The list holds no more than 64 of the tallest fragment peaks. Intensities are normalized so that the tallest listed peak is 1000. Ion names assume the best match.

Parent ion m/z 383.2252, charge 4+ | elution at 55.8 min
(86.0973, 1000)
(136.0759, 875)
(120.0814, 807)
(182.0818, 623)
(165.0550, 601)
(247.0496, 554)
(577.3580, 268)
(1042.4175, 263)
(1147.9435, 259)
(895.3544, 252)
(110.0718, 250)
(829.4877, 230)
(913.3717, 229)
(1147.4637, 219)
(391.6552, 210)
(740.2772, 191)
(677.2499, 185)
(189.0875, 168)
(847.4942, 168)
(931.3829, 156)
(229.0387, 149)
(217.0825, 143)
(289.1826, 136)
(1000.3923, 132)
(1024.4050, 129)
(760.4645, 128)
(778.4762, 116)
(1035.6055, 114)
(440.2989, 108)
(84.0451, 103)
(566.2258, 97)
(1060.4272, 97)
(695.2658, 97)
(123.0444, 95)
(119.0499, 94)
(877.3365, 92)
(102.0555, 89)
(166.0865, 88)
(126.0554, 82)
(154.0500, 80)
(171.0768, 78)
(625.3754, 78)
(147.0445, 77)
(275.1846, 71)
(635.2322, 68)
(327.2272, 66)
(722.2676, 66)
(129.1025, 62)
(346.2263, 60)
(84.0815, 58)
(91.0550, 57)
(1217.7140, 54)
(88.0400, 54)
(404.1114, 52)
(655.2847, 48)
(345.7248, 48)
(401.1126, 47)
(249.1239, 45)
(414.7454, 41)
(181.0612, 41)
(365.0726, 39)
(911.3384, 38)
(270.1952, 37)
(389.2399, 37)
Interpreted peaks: 84.0451 immonium Q-NH3, 84.0815 immonium K-NH3, 86.0973 immonium L/I, 110.0718 immonium H, 136.0759 immonium Y, 182.0818 y1, 1035.6055 b9, 1217.7140 b11-H2O
Match: RTKLLHQTGLSLY
Posterior probability: 0.60
Close rivals: something else - 0.40
Measured neutral mass: 1528.872 Da

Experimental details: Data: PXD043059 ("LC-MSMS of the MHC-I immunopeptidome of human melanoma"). The sample was taken from Homo sapiens. No digest: the peptides were measured without adding a protease. Acquisition instrument: orbitrap.